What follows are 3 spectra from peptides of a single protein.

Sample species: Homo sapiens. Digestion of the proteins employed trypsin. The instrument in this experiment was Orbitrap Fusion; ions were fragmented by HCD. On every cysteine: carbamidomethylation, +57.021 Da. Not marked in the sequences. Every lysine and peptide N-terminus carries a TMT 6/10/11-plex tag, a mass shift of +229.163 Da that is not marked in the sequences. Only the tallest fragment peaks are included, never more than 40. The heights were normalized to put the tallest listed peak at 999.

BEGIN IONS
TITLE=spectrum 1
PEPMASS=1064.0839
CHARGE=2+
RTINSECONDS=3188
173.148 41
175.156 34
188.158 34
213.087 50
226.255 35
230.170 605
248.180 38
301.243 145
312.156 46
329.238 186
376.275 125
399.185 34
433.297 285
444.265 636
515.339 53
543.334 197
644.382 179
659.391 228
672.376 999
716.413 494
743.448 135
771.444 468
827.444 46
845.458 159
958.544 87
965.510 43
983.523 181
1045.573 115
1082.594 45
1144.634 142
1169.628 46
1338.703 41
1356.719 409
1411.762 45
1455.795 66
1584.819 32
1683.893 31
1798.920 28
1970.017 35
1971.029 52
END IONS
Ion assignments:
* 376.275 = y1 +K
* 433.297 = y2 +G
* 659.391 = y4 +PE
* 716.413 = y5 +G
* 845.458 = y6 +E
* 958.544 = y7 +L
* 1045.573 = y8 +S
* 1144.634 = y9 +V
* 1356.719 = y11 +PD
* 1455.795 = y12 +V
* 1584.819 = y13 +E
* 1683.893 = y14 +V
* 1798.920 = y15 +D
* 329.238 = b1 +V
* 444.265 = b2 +D
* 543.334 = b3 +V
* 672.376 = b4 +E
* 771.444 = b5 +V
* 983.523 = b7 +PD
* 1082.594 = b8 +V
* 1169.628 = b9 +S
* 1411.762 = b11 +LE
* 827.444 = y6-H2O
* 1338.703 = y11-H2O
* 965.510 = b7-H2O
* 301.243 = a1
* 515.339 = a3
* 644.382 = a4
* 743.448 = a5
* 213.087 = PD internal
* 312.156 = VPD internal
* 399.185 = PDVS internal
* 230.170 = whole tag
First choice: VDVEVPDVSLEGPEGK
Reliability: 0.99

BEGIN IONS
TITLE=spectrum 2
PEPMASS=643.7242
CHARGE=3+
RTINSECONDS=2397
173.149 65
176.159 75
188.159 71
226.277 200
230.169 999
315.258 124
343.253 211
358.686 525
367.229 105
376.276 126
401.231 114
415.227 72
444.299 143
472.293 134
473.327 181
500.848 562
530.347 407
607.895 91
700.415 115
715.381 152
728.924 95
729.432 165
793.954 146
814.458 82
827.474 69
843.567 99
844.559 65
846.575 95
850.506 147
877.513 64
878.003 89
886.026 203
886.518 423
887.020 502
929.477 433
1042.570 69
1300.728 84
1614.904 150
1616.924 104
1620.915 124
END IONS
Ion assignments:
* 376.276 = y1 +K
* 473.327 = y2 +P
* 530.347 = y3 +G
* 444.299 = y4++ +K
* 500.848 = y5++ +L
* 607.895 = y7++ +VD
* 729.432 = y10++ +GGE
* 793.954 = y11++ +E
* 343.253 = b1 +L
* 472.293 = b2 +E
* 715.381 = b5 +GGE
* 814.458 = b6 +V
* 929.477 = b7 +D
* 1042.570 = b8 +L
* 700.415 = b9++ +K
* 728.924 = b10++ +G
* 315.258 = a1
* 230.169 = whole tag
First choice: LEGGEVDLKGPK
Reliability: 0.99

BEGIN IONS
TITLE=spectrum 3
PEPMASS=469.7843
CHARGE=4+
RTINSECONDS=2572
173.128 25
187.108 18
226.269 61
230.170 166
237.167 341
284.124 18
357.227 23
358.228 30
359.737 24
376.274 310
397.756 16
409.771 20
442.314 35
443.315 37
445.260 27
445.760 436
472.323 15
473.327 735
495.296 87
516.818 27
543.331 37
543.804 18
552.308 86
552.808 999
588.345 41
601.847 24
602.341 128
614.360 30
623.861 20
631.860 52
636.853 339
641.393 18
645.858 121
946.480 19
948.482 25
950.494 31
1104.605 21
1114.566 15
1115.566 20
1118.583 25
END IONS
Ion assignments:
* 376.274 = y1 +K
* 473.327 = y2 +P
* 237.167 = y2++
* 359.737 = b2++ +MK
* 445.760 = b4++ +GD
* 495.296 = b5++ +V
* 1104.605 = b6 +D
* 552.808 = b6++
* 602.341 = b7++ +V
* 645.858 = b8++ +S
* 543.804 = b6-H2O++
* 636.853 = b8-H2O++
* 187.108 = VS internal
* 230.170 = whole tag
First choice: MKGDVDVSLPK
Reliability: 0.99

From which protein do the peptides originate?
Neuroblast differentiation-associated protein AHNAK (AHNAK, Q09666).